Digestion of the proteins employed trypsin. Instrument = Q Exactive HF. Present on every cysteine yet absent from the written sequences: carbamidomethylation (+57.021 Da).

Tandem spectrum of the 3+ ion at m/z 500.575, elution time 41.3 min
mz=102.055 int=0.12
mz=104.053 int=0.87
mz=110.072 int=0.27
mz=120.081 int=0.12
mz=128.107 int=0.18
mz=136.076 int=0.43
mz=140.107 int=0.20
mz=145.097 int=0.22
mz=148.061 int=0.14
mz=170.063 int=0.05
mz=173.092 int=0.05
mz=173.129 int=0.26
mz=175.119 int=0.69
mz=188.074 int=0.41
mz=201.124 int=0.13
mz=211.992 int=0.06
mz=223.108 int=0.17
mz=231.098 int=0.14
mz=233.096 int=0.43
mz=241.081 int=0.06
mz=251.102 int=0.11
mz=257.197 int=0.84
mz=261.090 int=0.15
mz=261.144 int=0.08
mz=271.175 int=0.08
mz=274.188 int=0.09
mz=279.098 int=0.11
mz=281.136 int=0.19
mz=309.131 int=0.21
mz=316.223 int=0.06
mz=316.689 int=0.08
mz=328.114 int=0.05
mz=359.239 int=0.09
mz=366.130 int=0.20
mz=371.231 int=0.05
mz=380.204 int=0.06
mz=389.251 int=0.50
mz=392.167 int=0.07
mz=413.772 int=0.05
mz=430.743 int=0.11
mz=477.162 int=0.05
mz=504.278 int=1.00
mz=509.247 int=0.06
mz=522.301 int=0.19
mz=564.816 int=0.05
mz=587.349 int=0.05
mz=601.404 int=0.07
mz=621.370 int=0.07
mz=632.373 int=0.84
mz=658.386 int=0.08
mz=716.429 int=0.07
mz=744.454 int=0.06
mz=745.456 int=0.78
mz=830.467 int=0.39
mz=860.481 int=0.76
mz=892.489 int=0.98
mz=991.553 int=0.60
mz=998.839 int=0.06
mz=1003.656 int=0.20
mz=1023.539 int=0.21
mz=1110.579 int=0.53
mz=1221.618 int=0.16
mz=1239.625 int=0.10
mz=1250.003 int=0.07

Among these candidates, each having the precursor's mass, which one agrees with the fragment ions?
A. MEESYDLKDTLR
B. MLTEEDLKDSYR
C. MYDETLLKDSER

The peptide is MEESYDLKDTLR (A). b and y ions matched in the spectrum: 13 for A, 1 for B and 3 for C.

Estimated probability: 99%
Annotation:
mz,ion
504.28,y4
104.05,immonium M
632.37,y5
745.46,y6
860.48,y7
175.12,y1
1110.58,y9
389.25,y3
136.08,immonium Y
233.10,a2
1023.54,y8
366.13,internal-SYD
223.11,internal-SY-CO
1221.62,y10-H2O
261.09,b2
102.06,immonium E
430.74,y7^2
251.10,internal-SY
279.10,internal-YD
1239.63,y10
316.69,y5^2
271.18,y2-NH3
477.16,b4